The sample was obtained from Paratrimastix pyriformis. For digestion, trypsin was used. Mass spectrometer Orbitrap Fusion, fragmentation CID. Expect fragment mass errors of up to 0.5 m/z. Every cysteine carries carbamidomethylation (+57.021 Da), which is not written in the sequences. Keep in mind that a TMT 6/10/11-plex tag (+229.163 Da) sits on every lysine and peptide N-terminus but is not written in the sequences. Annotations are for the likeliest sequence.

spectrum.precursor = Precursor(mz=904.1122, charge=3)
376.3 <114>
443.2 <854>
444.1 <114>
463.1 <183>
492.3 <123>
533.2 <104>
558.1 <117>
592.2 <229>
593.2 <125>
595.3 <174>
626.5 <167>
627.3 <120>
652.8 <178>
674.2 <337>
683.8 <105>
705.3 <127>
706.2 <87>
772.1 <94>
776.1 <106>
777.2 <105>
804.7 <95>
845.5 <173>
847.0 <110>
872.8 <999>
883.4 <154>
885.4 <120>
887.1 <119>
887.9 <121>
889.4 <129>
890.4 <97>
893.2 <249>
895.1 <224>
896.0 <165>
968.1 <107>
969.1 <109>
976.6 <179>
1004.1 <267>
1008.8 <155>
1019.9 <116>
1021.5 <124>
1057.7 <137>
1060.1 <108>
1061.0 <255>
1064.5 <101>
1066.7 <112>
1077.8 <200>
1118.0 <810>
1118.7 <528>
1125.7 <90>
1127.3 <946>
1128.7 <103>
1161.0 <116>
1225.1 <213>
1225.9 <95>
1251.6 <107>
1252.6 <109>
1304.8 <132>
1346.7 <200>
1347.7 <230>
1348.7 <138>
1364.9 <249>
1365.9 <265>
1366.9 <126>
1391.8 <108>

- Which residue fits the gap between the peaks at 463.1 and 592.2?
  The step is 129.1; glutamate (E) has residue mass 129.0 and matches it.

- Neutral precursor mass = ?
  It is 2709.315 Da, since (m/z − 1.00728) × 3 gives that value.

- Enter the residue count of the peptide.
  23 amino acid residues.

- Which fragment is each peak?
  y12²⁺ or b11-H2O²⁺ = 674.2; b11 isotope = 1365.9; b11 = 1364.9; y5 = 592.2; y12 = 1346.7; y4 = 463.1; b6 = 845.5; b7 = 1008.8; y8 = 889.4; y6 = 705.3; y18²⁺ = 969.1; b18²⁺ = 1060.1; b10 = 1251.6; b16²⁺ = 968.1

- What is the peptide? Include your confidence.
  VLTCAAYGGELPECALALEAGCR
ID confidence: 0.99

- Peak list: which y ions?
  y4, y5, y6, y8, y12 and y18.

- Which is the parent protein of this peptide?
  Protein kinase domain-containing protein (PAPYR_2493, A0ABQ8UPG7), residues 1637 to 1659.

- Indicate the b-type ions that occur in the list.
  b6, b7, b10, b11, b16 and b18.

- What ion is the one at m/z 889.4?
  You are looking at y8 at m/z 889.4, which corresponds to the last 8 residues (LALEAGCR), charge 1+.